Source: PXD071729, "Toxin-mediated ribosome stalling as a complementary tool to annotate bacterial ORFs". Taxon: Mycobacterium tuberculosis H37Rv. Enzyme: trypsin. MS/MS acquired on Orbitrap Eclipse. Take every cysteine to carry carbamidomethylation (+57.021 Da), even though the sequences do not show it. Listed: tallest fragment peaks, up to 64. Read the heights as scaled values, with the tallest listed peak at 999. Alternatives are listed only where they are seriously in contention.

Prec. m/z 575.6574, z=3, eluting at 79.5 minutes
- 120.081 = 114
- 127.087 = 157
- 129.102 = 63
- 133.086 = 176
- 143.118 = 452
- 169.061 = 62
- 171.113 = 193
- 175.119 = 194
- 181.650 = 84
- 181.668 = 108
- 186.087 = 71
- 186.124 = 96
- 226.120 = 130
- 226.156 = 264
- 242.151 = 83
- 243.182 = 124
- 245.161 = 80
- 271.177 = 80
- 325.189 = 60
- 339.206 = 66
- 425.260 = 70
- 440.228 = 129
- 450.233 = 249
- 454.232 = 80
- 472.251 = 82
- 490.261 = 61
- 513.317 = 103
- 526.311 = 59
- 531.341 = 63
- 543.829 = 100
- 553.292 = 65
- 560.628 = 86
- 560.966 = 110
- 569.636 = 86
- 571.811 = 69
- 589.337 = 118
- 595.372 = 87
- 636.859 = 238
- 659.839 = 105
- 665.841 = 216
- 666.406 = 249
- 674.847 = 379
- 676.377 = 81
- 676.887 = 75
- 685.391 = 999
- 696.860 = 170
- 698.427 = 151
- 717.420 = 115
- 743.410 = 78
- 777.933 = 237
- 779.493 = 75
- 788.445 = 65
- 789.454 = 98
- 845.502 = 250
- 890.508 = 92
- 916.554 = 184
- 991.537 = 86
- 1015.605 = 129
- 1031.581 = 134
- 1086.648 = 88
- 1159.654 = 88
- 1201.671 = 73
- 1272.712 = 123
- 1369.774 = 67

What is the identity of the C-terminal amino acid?
R, arginine.

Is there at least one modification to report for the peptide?
No, nothing to report.

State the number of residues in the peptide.
16 residues in total.

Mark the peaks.
mz,ion
175.119,y1 +R
425.260,y3 +LH
595.372,y5 +AV
666.406,y6 +A
779.493,y7 +L
916.554,y8 +H
1031.581,y9 +D
1159.654,y10 +Q
1272.712,y11 +L
636.859,y11^2+
1369.774,y12 +P
685.391,y12^2+
777.933,y14^2+ +GQ
171.113,b2 +AV
325.189,y6-17^2+
571.811,y10-17^2+
676.887,y12-17^2+
676.377,b7-18
143.118,a2
186.087,int(GQ)
226.120,int(QP)
242.151,int(LQ)
339.206,int(QPL)
454.232,int(PLQD)

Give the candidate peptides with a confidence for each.
AVGQPLQDHLAAVLHR
Conf.: 0.99
Alternative assignments: -

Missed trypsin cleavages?
There are none.